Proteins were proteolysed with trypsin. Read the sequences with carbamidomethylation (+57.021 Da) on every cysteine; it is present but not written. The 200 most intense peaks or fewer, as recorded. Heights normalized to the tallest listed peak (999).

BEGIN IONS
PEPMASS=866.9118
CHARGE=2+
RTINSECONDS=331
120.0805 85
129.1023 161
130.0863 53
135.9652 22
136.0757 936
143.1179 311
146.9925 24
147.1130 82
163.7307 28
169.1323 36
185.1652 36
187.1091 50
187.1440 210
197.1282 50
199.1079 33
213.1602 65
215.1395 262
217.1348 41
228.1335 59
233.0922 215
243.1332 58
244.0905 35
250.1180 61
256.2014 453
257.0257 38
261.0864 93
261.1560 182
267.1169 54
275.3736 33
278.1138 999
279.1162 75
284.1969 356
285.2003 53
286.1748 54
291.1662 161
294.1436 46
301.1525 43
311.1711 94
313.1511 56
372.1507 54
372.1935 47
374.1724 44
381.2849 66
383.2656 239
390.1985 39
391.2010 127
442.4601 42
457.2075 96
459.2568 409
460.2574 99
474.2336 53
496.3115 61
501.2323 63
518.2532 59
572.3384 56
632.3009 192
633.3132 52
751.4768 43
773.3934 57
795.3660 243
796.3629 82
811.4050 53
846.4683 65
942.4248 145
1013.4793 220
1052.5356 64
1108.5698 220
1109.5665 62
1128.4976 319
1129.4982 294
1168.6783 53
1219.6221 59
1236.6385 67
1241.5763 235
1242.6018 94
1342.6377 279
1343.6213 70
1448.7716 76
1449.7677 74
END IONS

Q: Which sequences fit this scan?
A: YNLTLDAFYNQENK [0.99]

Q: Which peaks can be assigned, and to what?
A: 278.1138 (b2), 136.0757 (imm(Y)), 1128.4976 (y9), 1129.4982 (y9 iso1), 1342.6377 (y11), 215.1395 (LT internal), 795.3660 (y6), 1241.5763 (y10), 1013.4793 (y8), 187.1440 (LT-CO internal), 632.3009 (y5), 261.1560 (y2), 129.1023 (y1-H2O), 942.4248 (y7), 391.2010 (b3), 261.0864 (b2-NH3), 120.0805 (imm(F)), 796.3629 (y6 iso1), 147.1130 (y1), 279.1162 (b2 iso1), 1343.6213 (b11), 501.2323 (y4-NH3), 250.1180 (a2), 518.2532 (y4), 228.1335 (NL internal), 773.3934 (b7-H2O), 372.1507 (NQE internal), 130.0863 (y1-NH3), 474.2336 (b4-H2O), 633.3132 (y5 iso1), 197.1282 (LT-H2O internal), 372.1935 (y3-H2O), 374.1724 (b3-NH3), 390.1985 (y3), 244.0905 (EN internal)

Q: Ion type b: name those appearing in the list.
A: b2, b3 and b11.

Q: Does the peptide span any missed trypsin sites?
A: No, none.

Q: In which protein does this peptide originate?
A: 3'-5' exonuclease (C2842_03540, A0AAC8SBB1, Helicobacter pylori), residues 125 to 138 (other genes whose proteins hold it: 17).

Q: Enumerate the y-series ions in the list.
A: y1, y2, y3, y4, y5, y6, y7, y8, y9, y10 and y11.